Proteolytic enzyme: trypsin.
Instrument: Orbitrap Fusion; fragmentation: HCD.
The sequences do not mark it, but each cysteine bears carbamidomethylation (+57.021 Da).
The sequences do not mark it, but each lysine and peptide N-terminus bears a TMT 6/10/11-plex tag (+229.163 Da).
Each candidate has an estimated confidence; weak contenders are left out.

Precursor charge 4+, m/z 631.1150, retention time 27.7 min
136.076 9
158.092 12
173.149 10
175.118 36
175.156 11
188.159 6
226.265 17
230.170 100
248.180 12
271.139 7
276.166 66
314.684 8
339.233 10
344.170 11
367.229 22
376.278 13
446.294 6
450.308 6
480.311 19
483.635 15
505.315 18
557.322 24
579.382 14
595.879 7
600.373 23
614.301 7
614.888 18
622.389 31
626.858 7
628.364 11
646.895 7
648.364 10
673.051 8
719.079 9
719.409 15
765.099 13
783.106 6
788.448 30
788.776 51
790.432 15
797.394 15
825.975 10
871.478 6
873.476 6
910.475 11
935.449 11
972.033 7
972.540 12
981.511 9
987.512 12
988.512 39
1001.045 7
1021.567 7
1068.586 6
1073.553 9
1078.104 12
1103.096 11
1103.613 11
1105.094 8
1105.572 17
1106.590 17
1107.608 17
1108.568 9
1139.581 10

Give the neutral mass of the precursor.
The value is 2520.431 Da, the product of (m/z − 1.00728) and 4.

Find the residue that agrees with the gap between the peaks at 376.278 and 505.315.
For a gap of 129.037, the match is glutamate (E), with residue mass 129.043.

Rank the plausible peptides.
HLVYESDKNKDEK - 99%

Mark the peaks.
376.278 y1; 505.315 y2; 483.635 y6+++; 825.975 y8++; 972.033 y10++; 648.364 y10+++; 1021.567 y11++; 1078.104 y12++; 719.079 y12+++; 367.229 b1; 480.311 b2; 579.382 b3; 871.478 b5; 1073.553 b7; 673.051 b11+++; 339.233 a1; 626.858 precursor-NH3++++; 136.076 imm Y; 230.170 tag ion; 719.409 y12+++ isotope; 972.540 y10++ isotope